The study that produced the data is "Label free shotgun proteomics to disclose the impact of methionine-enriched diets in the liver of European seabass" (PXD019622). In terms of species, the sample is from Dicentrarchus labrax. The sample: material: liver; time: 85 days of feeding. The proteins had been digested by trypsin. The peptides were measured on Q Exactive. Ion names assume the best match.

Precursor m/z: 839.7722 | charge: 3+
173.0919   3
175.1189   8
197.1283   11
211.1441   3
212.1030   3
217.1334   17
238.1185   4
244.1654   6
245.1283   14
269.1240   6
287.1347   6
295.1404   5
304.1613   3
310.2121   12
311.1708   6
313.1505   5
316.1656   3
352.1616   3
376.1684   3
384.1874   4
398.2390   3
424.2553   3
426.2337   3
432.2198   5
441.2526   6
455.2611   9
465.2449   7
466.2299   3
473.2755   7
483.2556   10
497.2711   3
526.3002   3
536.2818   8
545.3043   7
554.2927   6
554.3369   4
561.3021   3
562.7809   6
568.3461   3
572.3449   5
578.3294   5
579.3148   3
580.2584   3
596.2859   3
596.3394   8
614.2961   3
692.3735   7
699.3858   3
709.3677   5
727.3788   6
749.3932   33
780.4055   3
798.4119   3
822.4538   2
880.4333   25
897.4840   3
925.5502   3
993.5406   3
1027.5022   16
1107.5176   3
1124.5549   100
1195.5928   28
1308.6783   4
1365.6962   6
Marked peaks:
175.12	y1
304.16	y2
432.22	y3
545.30	y4
692.37	y5
749.39	y6
880.43	y7
1027.50	y8
1124.55	y9
562.78	y9^2
1195.59	y10
1308.68	y11
1365.70	y12
173.09	b2
287.13	b3
384.19	b4
483.26	b5
596.34	b6
727.38	b7
897.48	b9
269.12	b3-H2O
465.24	b5-H2O
466.23	b5-NH3
578.33	b6-H2O
579.31	b6-NH3
709.37	b7-H2O
822.45	b8-H2O
455.26	a5
568.35	a6
699.39	a7
197.13	int PV
212.10	int NP
217.13	int PF-CO
245.13	int PF
295.14	int TNP-H2O
310.21	int PVI
311.17	int NPV
313.15	int TNP
316.17	int APF
376.17	int PFM
424.26	int NPVI
426.23	int PGTGI
441.25	int PVIM
497.27	int PGTGIA
554.34	int PVIMI
580.26	int PFMGF
Call: ATNPVIMIGPGTGIAPFMGFIQER (prob. 0.99)
Formula: C114H181N29O31S2; Calculated monoisotopic mass: 2516.2920 Da; Precursor error: +1.1 ppm; Bond coverage: 19 of 23; Residues whose order the peaks leave open: A1-T2, I8-G9, P10-T12